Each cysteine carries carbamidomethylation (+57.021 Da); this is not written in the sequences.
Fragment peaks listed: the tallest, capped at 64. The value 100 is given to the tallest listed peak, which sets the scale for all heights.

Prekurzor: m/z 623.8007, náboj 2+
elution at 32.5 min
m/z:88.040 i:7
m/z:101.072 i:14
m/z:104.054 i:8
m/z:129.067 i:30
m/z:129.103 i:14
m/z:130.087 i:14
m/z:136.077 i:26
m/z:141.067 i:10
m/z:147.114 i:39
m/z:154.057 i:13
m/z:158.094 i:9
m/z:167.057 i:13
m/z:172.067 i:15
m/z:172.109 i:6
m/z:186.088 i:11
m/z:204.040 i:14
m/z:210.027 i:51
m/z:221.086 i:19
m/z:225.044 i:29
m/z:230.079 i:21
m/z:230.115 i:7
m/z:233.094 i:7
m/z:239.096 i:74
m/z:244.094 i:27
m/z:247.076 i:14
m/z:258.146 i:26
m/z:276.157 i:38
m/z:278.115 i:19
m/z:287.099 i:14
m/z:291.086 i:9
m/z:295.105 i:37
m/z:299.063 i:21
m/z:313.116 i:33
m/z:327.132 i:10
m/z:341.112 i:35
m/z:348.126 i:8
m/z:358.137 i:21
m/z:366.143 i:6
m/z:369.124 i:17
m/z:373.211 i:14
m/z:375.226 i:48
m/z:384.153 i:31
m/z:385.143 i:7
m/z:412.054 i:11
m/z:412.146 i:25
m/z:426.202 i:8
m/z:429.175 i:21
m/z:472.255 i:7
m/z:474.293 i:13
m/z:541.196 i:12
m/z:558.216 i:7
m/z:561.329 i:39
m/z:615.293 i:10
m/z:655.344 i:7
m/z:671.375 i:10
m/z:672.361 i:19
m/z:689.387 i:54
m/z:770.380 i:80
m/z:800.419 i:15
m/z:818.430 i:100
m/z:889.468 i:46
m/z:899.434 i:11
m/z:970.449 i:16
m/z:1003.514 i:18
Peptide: AGDNAEQSVVEK [confident]
Elemental formula: C50H83N15O22
Error: +2.5 ppm
Matched intensity: 54%
Bonds covered: 10 of 11
Measured neutral mass: 1245.587 Da
Order not fixed by the main ion series: A1-G2
Explained peaks:
* 147.11 = y1
* 276.16 = y2
* 375.23 = y3
* 474.29 = y4
* 561.33 = y5
* 689.39 = y6
* 818.43 = y7
* 889.47 = y8
* 1003.51 = y9
* 129.07 = b2
* 244.09 = b3
* 358.14 = b4
* 429.18 = b5
* 558.22 = b6
* 129.10 = y1-H2O
* 130.09 = y1-NH3
* 258.15 = y2-H2O
* 671.38 = y6-H2O
* 672.36 = y6-NH3
* 800.42 = y7-H2O
* 341.11 = b4-NH3
* 412.15 = b5-NH3
* 541.20 = b6-NH3
* 101.07 = a2
* 615.29 = precursor-NH3 2+
* 158.09 = int(NA-CO)
* 186.09 = int(NA)
* 230.08 = int(DN)
* 287.10 = int(GDN)
* 88.04 = immonium D

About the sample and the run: Enzyme used for proteolysis: trypsin. The measurements were made on Q Exactive.